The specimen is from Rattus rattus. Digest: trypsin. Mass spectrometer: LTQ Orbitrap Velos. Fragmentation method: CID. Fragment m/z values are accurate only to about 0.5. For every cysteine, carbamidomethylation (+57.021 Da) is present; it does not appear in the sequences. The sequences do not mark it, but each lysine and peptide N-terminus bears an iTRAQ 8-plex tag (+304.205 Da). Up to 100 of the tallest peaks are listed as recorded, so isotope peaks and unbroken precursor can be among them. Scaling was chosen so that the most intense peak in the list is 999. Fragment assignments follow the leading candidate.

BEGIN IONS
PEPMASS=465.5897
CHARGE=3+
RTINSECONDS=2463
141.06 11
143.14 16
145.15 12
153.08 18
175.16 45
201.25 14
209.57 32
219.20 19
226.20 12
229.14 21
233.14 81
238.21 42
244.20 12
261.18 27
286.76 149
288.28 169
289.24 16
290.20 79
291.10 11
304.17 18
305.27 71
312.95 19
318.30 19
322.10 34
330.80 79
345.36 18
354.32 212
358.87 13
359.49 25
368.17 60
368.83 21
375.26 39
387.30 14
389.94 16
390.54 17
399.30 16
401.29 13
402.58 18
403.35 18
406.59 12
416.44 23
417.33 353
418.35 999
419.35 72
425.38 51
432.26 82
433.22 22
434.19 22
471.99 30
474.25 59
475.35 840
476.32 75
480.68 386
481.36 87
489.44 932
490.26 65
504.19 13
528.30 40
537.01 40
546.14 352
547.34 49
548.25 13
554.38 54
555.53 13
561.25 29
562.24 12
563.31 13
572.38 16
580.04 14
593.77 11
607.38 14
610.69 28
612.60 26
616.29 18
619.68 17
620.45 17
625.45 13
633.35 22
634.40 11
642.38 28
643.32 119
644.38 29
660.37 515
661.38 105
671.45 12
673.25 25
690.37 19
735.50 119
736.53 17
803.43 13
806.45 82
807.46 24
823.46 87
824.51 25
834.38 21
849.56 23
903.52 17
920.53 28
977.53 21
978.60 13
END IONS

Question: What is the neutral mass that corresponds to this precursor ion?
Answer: 1393.747 Da, obtained as 3 × (m/z − 1.00728).

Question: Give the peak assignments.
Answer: y1 +R at 175.16 | y2 +L at 288.28 | y3 +E at 417.33 | y5 +NE at 660.37 | y5++ at 330.80 | y6 +Y at 823.46 | y7 +P at 920.53 | y8 +G at 977.53 | y8++ at 489.44 | b1 +L at 418.35 | b2 +G at 475.35 | b3++ +P at 286.76 | b4 +Y at 735.50 | b5 +N at 849.56 | b5++ at 425.38 | y4-H2O at 528.30 | y5-H2O at 642.38 | y5-NH3 at 643.32 | y6-NH3 at 806.45 | b1 M+1 at 419.35 | b2 M+1 at 476.32 | y5-NH3 M+1 at 644.38 | y5 M+1 at 661.38 | b4 M+1 at 736.53 | y6-NH3 M+1 at 807.46 | y6 M+1 at 824.51

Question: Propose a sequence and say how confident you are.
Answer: LGPYNEELR
Probability correct: 99%

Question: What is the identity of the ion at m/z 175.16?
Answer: The signal at m/z 175.16 corresponds to y1, namely the last residue (R), charge 1+.